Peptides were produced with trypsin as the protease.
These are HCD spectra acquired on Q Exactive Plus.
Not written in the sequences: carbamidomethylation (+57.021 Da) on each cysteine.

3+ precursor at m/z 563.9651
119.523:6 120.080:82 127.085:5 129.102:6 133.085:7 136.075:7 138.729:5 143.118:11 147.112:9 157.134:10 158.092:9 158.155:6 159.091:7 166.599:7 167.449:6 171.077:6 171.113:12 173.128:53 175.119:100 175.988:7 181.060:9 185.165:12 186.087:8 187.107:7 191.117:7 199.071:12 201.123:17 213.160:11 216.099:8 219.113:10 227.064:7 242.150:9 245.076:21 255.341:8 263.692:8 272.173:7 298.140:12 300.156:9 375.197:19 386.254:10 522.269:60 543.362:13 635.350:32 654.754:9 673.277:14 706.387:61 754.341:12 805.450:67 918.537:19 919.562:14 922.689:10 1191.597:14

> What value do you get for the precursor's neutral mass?
1688.873 Da, obtained as 3 × (m/z − 1.00728).

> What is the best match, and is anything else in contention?
1) EDVSGANVLVALFAER (prob. 99%)

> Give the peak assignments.
* 120.080 = imm. F
* 143.118 = int. VA-28
* 158.092 = y1-17
* 171.113 = int. VA
* 175.119 = y1
* 185.165 = int. VL-28
* 186.087 = int. AN
* 187.107 = int. VS
* 191.117 = int. FA-28
* 213.160 = int. VL
* 216.099 = int. SGA
* 219.113 = int. FA
* 227.064 = b2-18
* 245.076 = b2
* 375.197 = y3
* 522.269 = y4
* 635.350 = y5
* 673.277 = b7
* 706.387 = y6
* 754.341 = b8-18
* 805.450 = y7
* 918.537 = y8

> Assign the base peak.
m/z 175.119 is y1: the last residue (R), charge 1+.

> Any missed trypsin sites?
No missed cleavages.

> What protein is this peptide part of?
ATP-dependent Clp protease ATP-binding subunit ClpA (LMG27198_27130, A0A9W6GVJ6, Methylocystis echinoides), residues 102 to 117 (not unique: other genes encoding it, 1).